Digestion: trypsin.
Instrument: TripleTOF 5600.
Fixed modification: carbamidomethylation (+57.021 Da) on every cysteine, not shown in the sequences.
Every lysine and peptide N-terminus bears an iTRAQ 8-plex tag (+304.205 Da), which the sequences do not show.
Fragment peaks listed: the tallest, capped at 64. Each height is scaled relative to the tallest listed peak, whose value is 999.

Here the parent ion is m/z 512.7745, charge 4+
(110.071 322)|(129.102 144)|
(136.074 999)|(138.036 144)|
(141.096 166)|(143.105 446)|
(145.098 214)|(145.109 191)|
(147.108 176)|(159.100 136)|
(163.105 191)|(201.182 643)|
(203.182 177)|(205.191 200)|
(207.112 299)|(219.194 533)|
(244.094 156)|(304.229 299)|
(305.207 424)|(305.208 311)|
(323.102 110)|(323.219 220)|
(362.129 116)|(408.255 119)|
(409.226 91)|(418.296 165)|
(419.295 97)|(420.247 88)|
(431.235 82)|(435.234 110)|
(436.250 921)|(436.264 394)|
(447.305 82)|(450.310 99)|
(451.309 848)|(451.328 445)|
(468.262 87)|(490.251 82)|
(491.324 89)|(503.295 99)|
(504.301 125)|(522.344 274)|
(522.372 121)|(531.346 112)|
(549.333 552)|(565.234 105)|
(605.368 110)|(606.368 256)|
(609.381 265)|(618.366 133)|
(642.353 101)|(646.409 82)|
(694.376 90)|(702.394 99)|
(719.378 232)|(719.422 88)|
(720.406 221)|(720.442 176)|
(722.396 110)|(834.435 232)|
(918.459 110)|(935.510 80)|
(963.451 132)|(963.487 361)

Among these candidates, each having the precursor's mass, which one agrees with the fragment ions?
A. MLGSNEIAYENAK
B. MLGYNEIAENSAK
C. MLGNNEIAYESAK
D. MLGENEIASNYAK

The answer is C. Series b and y, matched ions: 5 for A, 7 for B, 10 for C and 5 for D.

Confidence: firm, 99%
Ions assigned:
- 136.074: Y immonium
- 305.207: y3²⁺
- 305.208: cleaved tag
- 408.255: a1
- 436.250: b1
- 451.309: y1
- 522.344: y2
- 531.346: b2-H2O
- 549.333: b2
- 606.368: b3
- 609.381: y3
- 702.394: b4-H2O
- 720.406: b4
- 834.435: b5
- 963.487: b6